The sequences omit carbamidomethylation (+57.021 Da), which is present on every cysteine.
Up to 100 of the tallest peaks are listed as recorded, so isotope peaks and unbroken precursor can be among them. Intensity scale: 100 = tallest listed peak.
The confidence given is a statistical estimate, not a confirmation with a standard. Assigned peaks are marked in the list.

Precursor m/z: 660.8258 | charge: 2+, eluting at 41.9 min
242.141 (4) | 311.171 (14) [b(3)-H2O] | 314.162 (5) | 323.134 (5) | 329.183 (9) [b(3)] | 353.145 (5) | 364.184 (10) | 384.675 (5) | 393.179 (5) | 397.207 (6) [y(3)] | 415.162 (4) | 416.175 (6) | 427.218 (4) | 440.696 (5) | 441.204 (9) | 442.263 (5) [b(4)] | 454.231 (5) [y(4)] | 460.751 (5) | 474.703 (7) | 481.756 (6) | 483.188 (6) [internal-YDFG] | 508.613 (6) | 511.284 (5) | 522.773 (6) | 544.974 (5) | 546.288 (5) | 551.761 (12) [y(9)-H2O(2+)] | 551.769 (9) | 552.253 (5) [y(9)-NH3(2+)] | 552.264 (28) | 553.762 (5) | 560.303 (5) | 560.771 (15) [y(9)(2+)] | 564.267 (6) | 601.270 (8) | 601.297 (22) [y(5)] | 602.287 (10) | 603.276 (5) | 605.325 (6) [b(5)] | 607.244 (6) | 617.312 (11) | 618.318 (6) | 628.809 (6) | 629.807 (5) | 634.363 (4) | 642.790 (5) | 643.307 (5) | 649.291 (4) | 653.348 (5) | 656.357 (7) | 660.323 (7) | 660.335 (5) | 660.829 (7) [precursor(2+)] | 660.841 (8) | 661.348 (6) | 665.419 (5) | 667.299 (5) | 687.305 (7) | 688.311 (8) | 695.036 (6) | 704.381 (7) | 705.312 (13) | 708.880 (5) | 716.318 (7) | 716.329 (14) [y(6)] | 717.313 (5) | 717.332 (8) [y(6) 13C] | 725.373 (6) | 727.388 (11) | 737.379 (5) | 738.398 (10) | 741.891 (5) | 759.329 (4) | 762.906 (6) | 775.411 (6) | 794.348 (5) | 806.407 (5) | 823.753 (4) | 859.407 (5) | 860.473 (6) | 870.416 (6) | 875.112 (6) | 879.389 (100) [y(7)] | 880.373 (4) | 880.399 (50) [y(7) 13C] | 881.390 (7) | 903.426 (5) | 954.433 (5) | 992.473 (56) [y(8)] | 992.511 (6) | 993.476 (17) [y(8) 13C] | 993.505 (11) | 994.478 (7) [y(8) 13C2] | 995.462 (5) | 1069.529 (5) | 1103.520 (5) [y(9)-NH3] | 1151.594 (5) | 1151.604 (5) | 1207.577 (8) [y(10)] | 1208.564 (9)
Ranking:
#1 LSQIYDFGYSK	99%
Modifications: none
Molecular formula: C62H89N13O19
Bonds covered: 8 of 10
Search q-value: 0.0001
Source protein: Uncharacterized protein (NEF87_002526, A0ABY6HRV2)
Position in protein: 107-117
Taxon: Candidatus Lokiarchaeum
Residues whose order the peaks leave open: Y9-K11

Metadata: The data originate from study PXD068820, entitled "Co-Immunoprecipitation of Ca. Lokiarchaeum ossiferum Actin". Organism of origin: Candidatus Lokiarchaeum ossiferum. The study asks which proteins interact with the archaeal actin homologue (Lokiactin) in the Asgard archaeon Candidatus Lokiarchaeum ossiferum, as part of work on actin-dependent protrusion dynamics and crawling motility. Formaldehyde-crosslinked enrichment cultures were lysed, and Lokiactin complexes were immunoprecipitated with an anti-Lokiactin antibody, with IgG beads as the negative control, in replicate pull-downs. Conditions of this sample: material: formaldehyde-crosslinked cell lysate; treatment: anti-Lokiactin antibody pull-down; extract: immunoprecipitation, on-bead digest. The digestion used trypsin. Instrument | timsTOF HT.